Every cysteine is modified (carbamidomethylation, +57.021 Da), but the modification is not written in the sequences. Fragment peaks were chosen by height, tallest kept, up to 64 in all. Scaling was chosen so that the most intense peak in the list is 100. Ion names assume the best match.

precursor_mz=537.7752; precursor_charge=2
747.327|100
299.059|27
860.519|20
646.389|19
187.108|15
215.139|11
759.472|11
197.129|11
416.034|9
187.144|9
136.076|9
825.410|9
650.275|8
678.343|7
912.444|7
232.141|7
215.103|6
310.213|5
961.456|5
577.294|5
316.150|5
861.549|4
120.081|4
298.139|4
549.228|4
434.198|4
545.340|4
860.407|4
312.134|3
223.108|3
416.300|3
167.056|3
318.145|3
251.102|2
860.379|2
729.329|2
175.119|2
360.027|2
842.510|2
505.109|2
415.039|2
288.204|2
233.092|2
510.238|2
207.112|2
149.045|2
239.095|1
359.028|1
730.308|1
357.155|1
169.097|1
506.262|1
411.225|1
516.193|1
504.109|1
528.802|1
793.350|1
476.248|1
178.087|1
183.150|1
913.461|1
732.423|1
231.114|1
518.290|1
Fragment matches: 175.119 = y(1), 187.144 = a(2), 197.129 = b(2)-H2O, 215.139 = b(2), 232.141 = y(2), 310.213 = b(3)-H2O, 434.198 = y(4), 516.193 = int(PTDSD), 549.228 = y(5), 650.275 = y(6), 730.308 = y(7)-NH3, 747.327 = y(7), 825.410 = b(8)-H2O, 860.407 = y(8), 961.456 = y(9)
ID: ITIPTDSDGR 99%
PTMs: none | Theoretical neutral mass: 1073.5353 Da | Error: +0.5 ppm | Cleavages seen: 8 of 9 | Source protein: Forkhead box protein K1 (LOC113508737, A0A7E5X527) | Measured neutral mass: 1073.536 Da | Residues the ladder does not order: S7-D8

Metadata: The study's record names Spodoptera frugiperda and Trichoplusia ni. Conditions of this sample: strain: High Five; material: cells; extract: tryptic peptides, high pH reversed-phase prefractionated; method: MaxQuant Andromeda peak list, HCD FTMS. The proteins had been digested by trypsin. Peaks come from MaxQuant's processed lists, in which most multiply charged fragments are given as 1+.